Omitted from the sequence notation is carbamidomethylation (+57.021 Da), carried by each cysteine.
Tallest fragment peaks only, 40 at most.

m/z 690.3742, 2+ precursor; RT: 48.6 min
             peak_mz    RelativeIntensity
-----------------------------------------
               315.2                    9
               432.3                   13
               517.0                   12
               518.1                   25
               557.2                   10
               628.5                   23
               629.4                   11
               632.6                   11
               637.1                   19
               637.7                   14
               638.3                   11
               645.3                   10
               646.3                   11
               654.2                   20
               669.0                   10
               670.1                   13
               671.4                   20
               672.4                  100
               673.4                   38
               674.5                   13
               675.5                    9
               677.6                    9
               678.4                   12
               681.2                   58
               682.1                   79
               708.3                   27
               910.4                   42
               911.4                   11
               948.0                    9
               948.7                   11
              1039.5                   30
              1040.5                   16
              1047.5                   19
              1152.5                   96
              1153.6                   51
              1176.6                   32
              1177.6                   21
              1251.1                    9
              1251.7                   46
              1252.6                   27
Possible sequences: {"KVIESDYIVEGK": "near certain, 99%"}
Modified residues: none | Theoretical neutral mass: 1378.7344 Da | Mass error: -0.4 ppm | Share of listed intensity explained: 64% | Bond coverage: 9 of 11 | Protein: Small ribosomal subunit protein uS13 (rpsM, O51453) | Precursor neutral mass: 1378.734 Da
Peak annotations:
y3-H2O: 315.2
y4: 432.3
b5: 557.2
b6: 672.4
b6 isotope: 673.4
precursor-H2O++: 681.2
y6: 708.3
y8: 910.4
y8 isotope: 911.4
y9: 1039.5
y9 isotope: 1040.5
b9: 1047.5
y10: 1152.5
y10 isotope: 1153.6
b10: 1176.6
b10 isotope: 1177.6
y11: 1251.7
y11 isotope: 1252.6

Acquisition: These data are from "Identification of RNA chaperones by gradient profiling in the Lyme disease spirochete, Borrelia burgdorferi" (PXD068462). In terms of species, the sample is from Borreliella burgdorferi. Conditions of this sample: run type: fraction series; strain: B31-5A4; material: cell lysate; medium: BSK-II medium; extract: glycerol gradient 10-40% fraction; fraction: fraction 7. The proteins had been digested by trypsin. Which instrument and fragmentation? LTQ Orbitrap Velos and CID. Fragments were measured at unit resolution, so match them within 0.5 m/z.